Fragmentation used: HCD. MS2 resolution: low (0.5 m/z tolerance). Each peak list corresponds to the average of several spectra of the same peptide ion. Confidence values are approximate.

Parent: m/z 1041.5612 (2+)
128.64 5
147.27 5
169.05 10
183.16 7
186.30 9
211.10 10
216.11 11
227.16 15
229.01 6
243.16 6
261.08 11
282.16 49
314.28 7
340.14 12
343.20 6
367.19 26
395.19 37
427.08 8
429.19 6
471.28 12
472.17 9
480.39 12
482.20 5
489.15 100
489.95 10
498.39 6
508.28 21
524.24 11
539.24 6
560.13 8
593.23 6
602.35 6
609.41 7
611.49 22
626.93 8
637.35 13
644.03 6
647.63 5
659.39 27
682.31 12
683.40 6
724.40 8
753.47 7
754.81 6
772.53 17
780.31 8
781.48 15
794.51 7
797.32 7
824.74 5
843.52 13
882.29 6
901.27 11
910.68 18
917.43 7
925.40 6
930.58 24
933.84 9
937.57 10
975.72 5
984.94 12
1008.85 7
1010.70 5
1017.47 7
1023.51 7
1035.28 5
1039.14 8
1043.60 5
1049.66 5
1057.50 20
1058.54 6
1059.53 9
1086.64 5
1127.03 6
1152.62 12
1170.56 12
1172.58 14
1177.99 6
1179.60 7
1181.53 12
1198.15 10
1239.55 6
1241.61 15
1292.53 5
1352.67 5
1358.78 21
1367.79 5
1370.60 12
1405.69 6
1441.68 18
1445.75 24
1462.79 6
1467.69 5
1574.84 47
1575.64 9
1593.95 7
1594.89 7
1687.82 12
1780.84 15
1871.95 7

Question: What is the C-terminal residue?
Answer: Lysine, symbol K.

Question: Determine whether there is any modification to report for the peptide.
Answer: No, nothing to report.

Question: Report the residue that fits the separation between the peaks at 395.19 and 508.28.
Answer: Taking the difference yields 113.09, in agreement with leucine or isoleucine (L/I), residue mass 113.08.

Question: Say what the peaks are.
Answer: 489.15 [y4], 282.16 [b3], 1574.84 [y15], 395.19 [b4], 659.39 [y6], 367.19 [a4], 1445.75 [y14], 930.58 [y9], 508.28 [b5], 1358.78 [y13], 910.68 [b9], 772.53 [y7], 781.48 [b8], 1172.58 [y11], 843.52 [y8], 637.35 [b6], 471.28 [y4-18], 480.39 [a5], 1152.62 [b11], 1687.82 [y16], 984.94 [y19^2], 901.27 [y17^2], 261.08 [y2], 211.10 [b2], 489.95 [y4+i], 1059.53 [y10], 724.40 [b7], 1871.95 [y18], 183.16 [a2], 753.47 [a8], 1023.51 [b10], 1593.95 [b16], 609.41 [a6], 1594.89 [b16+i], 1405.69 [b14-18], 1462.79 [b15-18], 1239.55 [b12], 602.35 [y5], 243.16 [y2-18], 147.27 [y1]

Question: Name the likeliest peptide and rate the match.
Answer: IPALIESGELESAIGLPMNK
Confidence in the match: 0.99

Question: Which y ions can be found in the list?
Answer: y1, y2, y4, y5, y6, y7, y8, y9, y10, y11, y13, y14, y15, y16, y17, y18 and y19.

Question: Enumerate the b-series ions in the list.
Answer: b2, b3, b4, b5, b6, b7, b8, b9, b10, b11, b12 and b16.

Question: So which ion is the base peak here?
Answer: Peak m/z 489.15 -> y4: the last 4 residues (PMNK), charge 1+.